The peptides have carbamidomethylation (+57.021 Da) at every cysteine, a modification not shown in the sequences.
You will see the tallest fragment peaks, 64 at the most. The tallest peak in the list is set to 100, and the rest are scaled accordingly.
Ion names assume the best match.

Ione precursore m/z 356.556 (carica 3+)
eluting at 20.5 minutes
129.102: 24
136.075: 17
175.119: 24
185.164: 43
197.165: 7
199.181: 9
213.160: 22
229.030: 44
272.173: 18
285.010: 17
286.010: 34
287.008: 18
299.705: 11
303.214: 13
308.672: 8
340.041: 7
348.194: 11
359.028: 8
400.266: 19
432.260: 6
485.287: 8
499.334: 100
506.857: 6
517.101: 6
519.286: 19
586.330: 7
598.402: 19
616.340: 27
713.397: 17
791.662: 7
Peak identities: 175.119 (y1 +R), 303.214 (y2 +K), 432.260 (y3 +E), 519.286 (y4 +S), 616.340 (y5 +P), 308.672 (y5^2+), 713.397 (y6 +P), 348.194 (y6-H2O^2+)
Leading candidate: KLLPPSEKR
Confidence in the match: 99%
Competing matches: n/a
PTMs: none; Elemental formula: C48H86N14O13; Calculated monoisotopic mass: 1066.6499 Da; Matched intensity: 22%; Protein: Heterogeneous nuclear ribonucleoprotein U-like protein 2 (HNRNPUL2, Q1KMD3); Residues: 631-639; Observed mass: 1066.646 Da; Residues the ladder does not order: K1-L3

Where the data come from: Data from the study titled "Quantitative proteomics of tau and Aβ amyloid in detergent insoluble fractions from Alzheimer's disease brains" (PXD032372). Derived from Homo sapiens. Experimental condition: material: frontal cortex; clinical group: Alzheimer's disease. The digestion used trypsin. Recorded with HCD fragmentation (instrument: Orbitrap Eclipse).